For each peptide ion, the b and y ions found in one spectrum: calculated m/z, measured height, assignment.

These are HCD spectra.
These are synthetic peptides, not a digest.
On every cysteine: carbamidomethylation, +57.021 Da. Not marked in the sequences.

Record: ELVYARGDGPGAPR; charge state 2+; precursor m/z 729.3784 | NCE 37
175.119 135 y1
243.134 423 b2
272.172 135 y2
342.202 115 b3
477.249 38 y10(2+)
497.283 58 y5
554.305 999 y6
558.781 38 y11(2+)
608.315 38 y12(2+)
664.857 135 y13(2+)
669.331 38 y7
726.353 211 y8
732.404 58 b6
904.452 596 b8
961.474 58 b9
1115.548 96 b11
1116.554 19 y11
1186.585 135 b12
1283.638 38 b13

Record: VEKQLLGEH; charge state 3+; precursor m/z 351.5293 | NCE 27
156.077 999 y1
228.116 50 y4(2+)
229.118 80 b2
243.140 20 b4(2+)
285.119 80 y2
299.682 20 b5(2+)
342.141 949 y3
357.213 50 b3
412.735 230 y7(2+)
455.225 549 y4
477.256 180 y8(2+)
485.272 200 b4
568.309 280 y5
598.356 150 b5
696.367 180 y6

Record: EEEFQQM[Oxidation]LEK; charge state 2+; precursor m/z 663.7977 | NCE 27
147.113 390 y1
259.092 400 b2
276.155 260 y2
388.135 260 b3
389.239 270 y3
396.700 110 y6(2+)
470.234 390 y7(2+)
534.755 90 y8(2+)
536.275 450 y4
599.276 20 y9(2+)
664.333 999 y5
791.321 30 b6
792.392 929 y6
938.356 30 b7
939.460 779 y7
1068.503 559 y8
1180.483 30 b9
1197.546 20 y9

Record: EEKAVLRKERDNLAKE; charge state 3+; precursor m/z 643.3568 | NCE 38
148.060 629 y1
259.092 100 b2
276.155 539 y2
347.193 100 y3
458.225 60 b4
542.311 40 b9(2+)
574.320 80 y5
620.362 110 b10(2+)
629.847 60 y10(2+)
677.875 220 b11(2+)
686.389 200 y11(2+)
734.897 120 b12(2+)
735.923 290 y12(2+)
771.442 999 y13(2+)
791.439 130 b13(2+)
826.478 370 b7
826.958 649 b14(2+)
835.489 869 y14(2+)
845.448 40 y7
891.005 330 b15(2+)
900.010 180 y15(2+)
1102.585 40 y9

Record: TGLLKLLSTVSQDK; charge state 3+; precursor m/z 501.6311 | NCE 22
147.113 30 y1
159.076 310 b2
239.119 40 y4(2+)
262.140 40 y2
272.160 250 b3
288.653 120 y5(2+)
313.715 30 b6(2+)
339.177 180 y6(2+)
370.257 130 b7(2+)
382.693 170 y7(2+)
385.245 100 b4
390.198 60 y3
413.773 60 b8(2+)
439.235 20 y8(2+)
464.297 50 b9(2+)
477.230 999 y4
513.340 40 b5
513.832 40 b10(2+)
557.348 20 b11(2+)
559.824 210 y10(2+)
576.299 549 y5
616.366 689 y11(2+)
626.424 240 b6
672.909 629 y12(2+)
677.346 330 y6
701.419 549 y13(2+)
739.508 230 b7
764.378 420 y7
826.540 140 b8
877.463 50 y8
927.587 160 b9
990.547 50 y9

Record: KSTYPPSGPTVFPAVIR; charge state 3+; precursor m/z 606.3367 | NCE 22
278.184 290 y5(2+)
351.719 230 y6(2+)
401.253 10 y7(2+)
458.232 20 b9(2+)
458.309 40 y4
480.245 330 b4
500.303 140 y9(2+)
508.756 90 b10(2+)
528.814 40 y10(2+)
555.361 999 y5
558.290 210 b11(2+)
577.298 40 b5
620.856 30 y12(2+)
631.824 190 b12(2+)
669.382 260 y13(2+)
680.351 10 b13(2+)
702.430 460 y6
761.383 70 b7
765.404 10 b15(2+)
801.498 140 y7
818.404 110 b8
902.546 40 y8
1016.505 80 b10
1115.573 160 b11
1262.642 60 b12

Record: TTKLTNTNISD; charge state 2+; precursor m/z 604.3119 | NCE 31
134.045 150 y1
203.103 150 b2
221.077 999 y2
331.198 60 b3
334.161 70 y3
380.714 30 b7(2+)
437.735 240 b8(2+)
444.282 140 b4
448.204 20 y4
494.277 150 b9(2+)
537.793 80 b10(2+)
545.329 110 b5
659.372 90 b6
760.420 130 b7
764.342 20 y7
874.463 639 b8
987.547 190 b9
1005.521 80 y9

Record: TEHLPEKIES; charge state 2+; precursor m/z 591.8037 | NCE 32
106.050 50 y1
231.098 50 b2
235.092 50 y2
348.177 20 y3
368.156 999 b3
418.219 40 b7(2+)
474.761 80 b8(2+)
476.271 120 y4
476.759 220 y8(2+)
481.241 470 b4
539.282 110 b9(2+)
541.280 10 y9(2+)
578.293 10 b5
605.314 50 y5
702.367 759 y6
707.336 160 b6
815.451 180 y7
835.431 110 b7
948.515 50 b8
952.510 60 y8

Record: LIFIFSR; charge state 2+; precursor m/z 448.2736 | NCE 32
175.119 70 y1
227.175 180 b2
374.244 20 b3
409.219 200 y3
522.303 200 y4
669.372 999 y5
782.456 80 y6

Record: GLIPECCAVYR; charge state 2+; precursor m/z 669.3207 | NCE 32
171.113 120 b2
175.119 50 y1
284.197 40 b3
338.182 60 y2
414.678 30 y6(2+)
437.251 40 y3
508.288 50 y4
527.726 819 y8(2+)
584.268 40 y9(2+)
668.318 90 y5
828.349 340 y6
957.392 210 y7
1054.444 999 y8
1167.529 10 y9

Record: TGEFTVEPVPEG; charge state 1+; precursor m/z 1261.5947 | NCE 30
159.076 20 b2
288.119 130 b3
302.135 999 y3
401.203 30 y4
435.187 100 b4
498.256 150 y5
536.235 80 b5
627.298 50 y6
635.304 90 b6
764.346 80 b7
861.399 40 b8
960.467 80 b9